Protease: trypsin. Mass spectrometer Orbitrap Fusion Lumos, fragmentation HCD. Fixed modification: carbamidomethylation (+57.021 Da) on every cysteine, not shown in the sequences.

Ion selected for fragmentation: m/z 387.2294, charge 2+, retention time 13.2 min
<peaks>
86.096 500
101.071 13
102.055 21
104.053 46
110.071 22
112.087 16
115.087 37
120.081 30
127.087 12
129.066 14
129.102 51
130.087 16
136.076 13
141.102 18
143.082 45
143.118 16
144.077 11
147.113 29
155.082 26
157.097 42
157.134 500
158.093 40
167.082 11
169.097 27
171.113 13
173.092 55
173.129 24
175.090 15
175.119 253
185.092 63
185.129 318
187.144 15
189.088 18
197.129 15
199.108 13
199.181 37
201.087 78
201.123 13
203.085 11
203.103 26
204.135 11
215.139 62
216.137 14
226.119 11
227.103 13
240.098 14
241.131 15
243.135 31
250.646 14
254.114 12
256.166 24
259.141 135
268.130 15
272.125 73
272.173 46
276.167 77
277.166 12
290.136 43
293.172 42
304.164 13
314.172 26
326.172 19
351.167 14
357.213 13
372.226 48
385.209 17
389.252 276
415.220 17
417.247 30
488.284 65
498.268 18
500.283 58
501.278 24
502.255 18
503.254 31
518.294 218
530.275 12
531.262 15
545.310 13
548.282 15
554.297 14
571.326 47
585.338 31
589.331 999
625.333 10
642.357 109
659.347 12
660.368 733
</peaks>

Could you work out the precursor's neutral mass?
772.444 Da, where the mass equals 2 times (m/z − 1.00728).

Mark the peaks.
175.119 y(1) +R, 276.167 y(2) +T, 389.252 y(3) +I, 518.294 y(4) +E, 589.331 y(5) +A, 660.368 y(6) +A, 185.129 b(2) +LA, 256.166 b(3) +A, 385.209 b(4) +E, 158.093 y(1)-NH3, 259.141 y(2)-NH3, 372.226 y(3)-NH3, 500.283 y(4)-H2O, 250.646 y(4)-H2O^2+, 571.326 y(5)-H2O, 642.357 y(6)-H2O, 157.134 a(2), 357.213 a(4), 115.087 internal AA-CO, 143.082 internal AA, 173.092 internal AE-CO, 187.144 internal IT-CO, 197.129 internal IT-H2O, 201.087 internal AE, 215.139 internal IT, 243.135 internal EI, 254.114 internal AAE-H2O, 272.125 internal AAE, 314.172 internal AEI, 415.220 internal AEIT, 86.096 immonium L/I, 102.055 immonium E, 112.087 immonium R-NH3

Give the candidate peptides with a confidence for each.
LAAEITR (99%)

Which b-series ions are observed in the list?
b2, b3 and b4.

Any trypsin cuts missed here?
Zero.